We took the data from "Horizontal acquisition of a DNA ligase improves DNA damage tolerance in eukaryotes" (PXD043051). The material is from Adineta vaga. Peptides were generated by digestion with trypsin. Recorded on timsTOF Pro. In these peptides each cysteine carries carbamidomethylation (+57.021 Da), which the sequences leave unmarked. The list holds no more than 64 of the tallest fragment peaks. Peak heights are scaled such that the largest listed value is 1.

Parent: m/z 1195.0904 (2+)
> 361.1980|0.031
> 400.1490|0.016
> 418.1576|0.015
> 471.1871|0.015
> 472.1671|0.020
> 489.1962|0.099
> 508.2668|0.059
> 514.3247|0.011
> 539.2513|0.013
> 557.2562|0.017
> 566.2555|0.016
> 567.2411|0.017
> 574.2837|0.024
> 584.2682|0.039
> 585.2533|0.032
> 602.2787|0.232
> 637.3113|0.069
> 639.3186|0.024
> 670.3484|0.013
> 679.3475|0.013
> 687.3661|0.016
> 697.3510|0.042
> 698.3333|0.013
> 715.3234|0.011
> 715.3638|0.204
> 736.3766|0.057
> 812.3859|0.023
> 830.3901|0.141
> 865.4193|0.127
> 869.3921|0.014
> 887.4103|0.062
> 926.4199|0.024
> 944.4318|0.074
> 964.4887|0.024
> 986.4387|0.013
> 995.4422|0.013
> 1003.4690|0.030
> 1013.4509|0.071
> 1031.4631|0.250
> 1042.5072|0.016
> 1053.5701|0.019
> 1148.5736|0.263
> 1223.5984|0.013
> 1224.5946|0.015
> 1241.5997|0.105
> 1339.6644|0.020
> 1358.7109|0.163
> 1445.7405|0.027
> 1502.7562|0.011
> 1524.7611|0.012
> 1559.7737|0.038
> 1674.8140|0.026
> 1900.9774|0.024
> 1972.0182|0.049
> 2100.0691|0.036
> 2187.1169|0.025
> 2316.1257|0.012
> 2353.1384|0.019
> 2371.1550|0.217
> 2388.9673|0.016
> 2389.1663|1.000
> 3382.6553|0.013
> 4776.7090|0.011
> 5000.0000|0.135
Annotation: y(2) 361.1980; b(4)-18 400.1490; b(4) 418.1576; b(5)-18 471.1871; b(5)-17 472.1671; b(5) 489.1962; y(3) 508.2668; a(6) 574.2837; b(6)-18 584.2682; b(6)-17 585.2533; b(6) 602.2787; y(4) 637.3113; a(7) 687.3661; b(7)-18 697.3510; b(7)-17 698.3333; b(7) 715.3638; y(5) 736.3766; b(8)-18 812.3859; b(8) 830.3901; y(6) 865.4193; b(9)-18 869.3921; b(9) 887.4103; b(10)-18 926.4199; b(10) 944.4318; y(7) 964.4887; a(11) 1003.4690; b(11)-18 1013.4509; b(11) 1031.4631; y(9) 1148.5736; b(13)-18 1223.5984; b(13)-18 isotope 1224.5946; b(13) 1241.5997; y(11) 1358.7109; y(12) 1445.7405; y(13) 1502.7562; b(16) 1524.7611; y(14) 1559.7737; y(15) 1674.8140; y(17) 1900.9774; y(18) 1972.0182; y(19) 2100.0691; y(20) 2187.1169; parent 2389.1663
Interpretation: DSSQALLDGGSPLPSVEVEFWR 99%
Mods: none | Elemental formula: C106H161N27O36 | Precursor mass error: +2.7 ppm | Matched intensity: 85% | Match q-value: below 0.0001 | Precursor neutral mass: 2388.166 Da